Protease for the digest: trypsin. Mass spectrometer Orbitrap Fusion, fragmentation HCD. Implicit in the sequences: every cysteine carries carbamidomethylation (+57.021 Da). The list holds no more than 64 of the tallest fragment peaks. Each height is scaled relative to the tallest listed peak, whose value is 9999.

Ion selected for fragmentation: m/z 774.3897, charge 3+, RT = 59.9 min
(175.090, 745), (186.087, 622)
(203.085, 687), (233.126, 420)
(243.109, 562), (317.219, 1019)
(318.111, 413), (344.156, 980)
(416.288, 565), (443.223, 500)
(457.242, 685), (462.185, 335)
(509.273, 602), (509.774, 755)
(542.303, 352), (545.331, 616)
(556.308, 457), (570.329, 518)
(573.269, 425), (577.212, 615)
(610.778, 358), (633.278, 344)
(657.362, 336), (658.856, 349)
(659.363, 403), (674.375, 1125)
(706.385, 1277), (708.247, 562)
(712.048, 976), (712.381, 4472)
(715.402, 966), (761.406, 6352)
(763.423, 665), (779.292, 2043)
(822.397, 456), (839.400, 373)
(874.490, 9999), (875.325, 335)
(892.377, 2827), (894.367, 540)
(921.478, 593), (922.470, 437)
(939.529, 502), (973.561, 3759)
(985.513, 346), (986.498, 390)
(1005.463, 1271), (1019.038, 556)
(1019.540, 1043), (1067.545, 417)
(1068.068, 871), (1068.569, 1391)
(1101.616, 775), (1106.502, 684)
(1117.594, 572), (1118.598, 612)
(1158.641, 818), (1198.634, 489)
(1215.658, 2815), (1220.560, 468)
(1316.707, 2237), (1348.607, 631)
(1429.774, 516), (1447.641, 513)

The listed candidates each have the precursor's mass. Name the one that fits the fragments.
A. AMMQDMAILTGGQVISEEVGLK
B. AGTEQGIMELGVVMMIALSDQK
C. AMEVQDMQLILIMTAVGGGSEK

Answer: A, AMMQDMAILTGGQVISEEVGLK.

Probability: 0.99
Peak annotations:
874.490  y8+
761.406  y7+
973.561  y9+
892.377  b8+
1215.658  y12+
1316.707  y13+
779.292  b7+
1005.463  b9+
674.375  y6+
317.219  y3+
344.156  int(TGGQ)
715.402  y14++
1158.641  y11+
1101.616  y10+
175.090  a2+
203.085  b2+
1106.502  b10+
763.423  y15-NH3++
1348.607  b13+
186.087  int(GQ)
545.331  y5+
577.212  b5+
416.288  y4+
708.247  b6+
243.109  int(GGQ)
1198.634  y12-NH3+
1220.560  b12+
318.111  int(DMA)
659.363  y13++ isotope
542.303  y10-H2O++
658.856  y13++
985.513  y19-H2O++
462.185  b4+